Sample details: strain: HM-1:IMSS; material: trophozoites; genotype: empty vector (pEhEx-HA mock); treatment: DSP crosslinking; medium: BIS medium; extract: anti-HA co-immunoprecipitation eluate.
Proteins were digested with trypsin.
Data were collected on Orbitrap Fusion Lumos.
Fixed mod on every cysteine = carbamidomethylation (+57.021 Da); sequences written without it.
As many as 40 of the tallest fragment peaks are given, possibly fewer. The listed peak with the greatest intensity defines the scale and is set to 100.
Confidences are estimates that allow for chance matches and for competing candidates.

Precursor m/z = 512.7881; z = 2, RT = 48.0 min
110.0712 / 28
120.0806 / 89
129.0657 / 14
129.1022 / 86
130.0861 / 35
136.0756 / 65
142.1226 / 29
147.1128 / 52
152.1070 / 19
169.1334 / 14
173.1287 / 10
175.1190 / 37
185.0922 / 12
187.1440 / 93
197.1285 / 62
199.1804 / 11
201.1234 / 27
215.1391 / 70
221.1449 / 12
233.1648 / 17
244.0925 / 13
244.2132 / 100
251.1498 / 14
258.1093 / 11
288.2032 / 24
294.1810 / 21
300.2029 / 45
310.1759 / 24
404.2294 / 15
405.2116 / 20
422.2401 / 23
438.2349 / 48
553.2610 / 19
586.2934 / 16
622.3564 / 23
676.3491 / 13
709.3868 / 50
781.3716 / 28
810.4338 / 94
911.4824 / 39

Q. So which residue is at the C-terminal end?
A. Lysine [K].

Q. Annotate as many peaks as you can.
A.
ion	m/z
y1 +K	147.1128
y2 +F	294.1810
y3 +Q	422.2401
y5 +SI	622.3564
y6 +S	709.3868
y7 +T	810.4338
y8 +T	911.4824
b2 +LT	215.1391
y1-H2O	129.1022
y1-NH3	130.0861
y3-H2O	404.2294
y3-NH3	405.2116
b2-H2O	197.1285
a2	187.1440
int(SI-CO)	173.1287
int(SI)	201.1234
immonium F	120.0806

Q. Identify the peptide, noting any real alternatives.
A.
#1 LTTSSIQFK (0.99)

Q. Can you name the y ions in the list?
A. y1, y2, y3, y5, y6, y7 and y8.

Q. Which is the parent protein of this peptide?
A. Serine-threonine-isoleucine rich protein, putative (EHI_012330, C4LTM6), residues 1650 to 1658 (other genes whose proteins hold it: 2).